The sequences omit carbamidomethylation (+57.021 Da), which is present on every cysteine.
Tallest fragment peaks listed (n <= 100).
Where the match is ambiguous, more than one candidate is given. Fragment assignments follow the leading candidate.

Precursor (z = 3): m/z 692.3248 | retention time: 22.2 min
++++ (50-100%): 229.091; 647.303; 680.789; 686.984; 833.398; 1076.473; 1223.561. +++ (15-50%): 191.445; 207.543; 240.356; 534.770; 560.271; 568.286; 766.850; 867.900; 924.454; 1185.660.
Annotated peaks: y5 at 560.27; y6 at 647.30; y7 at 833.40; y9 at 1076.47; y10 at 1223.56; y11 2+ at 680.79; b2 at 229.09
Possible peptides: {"NNLHVHHFNEWSGDNVR": "90%"}
Share of listed intensity explained: 53%; Bond coverage: 7 of 16; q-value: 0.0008; Organism: Caenorhabditis elegans; Neutral mass: 2073.953 Da

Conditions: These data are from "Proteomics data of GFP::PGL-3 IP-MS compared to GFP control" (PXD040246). The analysed material came from Caenorhabditis elegans. Digestion enzyme: trypsin. Data were collected with HCD fragmentation on Orbitrap Exploris 480.